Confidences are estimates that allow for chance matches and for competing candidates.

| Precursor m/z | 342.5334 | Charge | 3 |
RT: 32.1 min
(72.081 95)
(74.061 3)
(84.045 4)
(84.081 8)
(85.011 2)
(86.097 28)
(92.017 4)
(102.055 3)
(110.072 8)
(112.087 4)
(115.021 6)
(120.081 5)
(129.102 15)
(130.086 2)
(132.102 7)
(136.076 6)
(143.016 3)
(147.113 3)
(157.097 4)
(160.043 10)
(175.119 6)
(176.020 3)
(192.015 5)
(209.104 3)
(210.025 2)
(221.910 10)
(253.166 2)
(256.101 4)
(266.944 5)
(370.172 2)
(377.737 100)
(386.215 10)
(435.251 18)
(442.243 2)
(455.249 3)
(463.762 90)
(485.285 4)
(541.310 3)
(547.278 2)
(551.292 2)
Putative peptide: VGDLRVPGGR
Probability correct: 99%
Chemical formula: C43H76N16O13; Precursor mass error: +0.6 ppm; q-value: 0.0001; From protein: tRNA (34-2'-O)-methyltransferase regulator WDR6 (WDR6, Q9NNW5); Residues: 238-247; Species: Homo sapiens; Observed mass: 1024.578 Da
Identified fragments:
175.119 → y(1)
386.215 → y(4)
485.285 → y(5)
377.737 → y(7)²⁺
435.251 → y(8)²⁺
463.762 → y(9)²⁺
157.097 → b(2)
541.310 → b(5)
455.249 → y(9)-NH3²⁺
129.102 → a(2)
442.243 → int(GDLR)
72.081 → imm V
86.097 → imm L/I
112.087 → imm R-NH3

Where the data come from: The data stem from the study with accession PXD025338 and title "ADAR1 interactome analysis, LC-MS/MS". In terms of species, the sample is from Homo sapiens. The sample: strain: HEK-293T; material: cells. enzyme=trypsin. The peptide ions were fragmented by HCD; the mass spectrometer was Q Exactive.